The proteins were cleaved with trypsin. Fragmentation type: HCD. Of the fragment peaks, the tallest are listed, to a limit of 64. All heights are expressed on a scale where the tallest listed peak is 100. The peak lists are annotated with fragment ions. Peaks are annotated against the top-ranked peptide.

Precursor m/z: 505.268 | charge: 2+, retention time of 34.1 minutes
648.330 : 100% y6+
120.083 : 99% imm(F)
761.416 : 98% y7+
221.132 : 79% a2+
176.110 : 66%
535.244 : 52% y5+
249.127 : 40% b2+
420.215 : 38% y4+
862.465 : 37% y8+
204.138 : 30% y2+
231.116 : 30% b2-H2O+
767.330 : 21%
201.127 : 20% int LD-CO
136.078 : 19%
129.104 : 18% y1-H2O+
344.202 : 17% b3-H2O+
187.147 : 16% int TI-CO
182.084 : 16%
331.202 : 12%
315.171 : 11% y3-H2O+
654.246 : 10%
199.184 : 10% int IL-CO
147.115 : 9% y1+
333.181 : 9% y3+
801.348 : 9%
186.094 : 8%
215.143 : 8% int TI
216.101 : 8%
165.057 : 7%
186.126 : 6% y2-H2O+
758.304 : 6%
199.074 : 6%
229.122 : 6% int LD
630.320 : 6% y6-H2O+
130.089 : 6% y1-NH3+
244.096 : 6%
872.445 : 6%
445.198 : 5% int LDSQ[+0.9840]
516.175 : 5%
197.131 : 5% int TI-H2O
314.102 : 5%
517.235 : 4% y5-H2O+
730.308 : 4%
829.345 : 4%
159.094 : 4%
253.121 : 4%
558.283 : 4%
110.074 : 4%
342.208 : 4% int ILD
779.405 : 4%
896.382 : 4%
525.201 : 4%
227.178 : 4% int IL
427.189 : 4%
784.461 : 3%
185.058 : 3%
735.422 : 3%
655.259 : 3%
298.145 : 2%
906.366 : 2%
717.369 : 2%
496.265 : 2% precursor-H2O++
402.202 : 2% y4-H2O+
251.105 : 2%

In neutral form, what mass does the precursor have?
The expression (m/z − 1.00728) × 2 evaluates to 1008.521 Da.

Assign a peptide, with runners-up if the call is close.
FTILDSQ[+0.9840]GK
Conf.: firm, 99%

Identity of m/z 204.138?
At m/z 204.138 the ion is y2+, which denotes the last 2 residues (GK), charge 1+.

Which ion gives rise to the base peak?
The signal at m/z 648.330 corresponds to y6+, namely the last 6 residues (LDSQGK), charge 1+.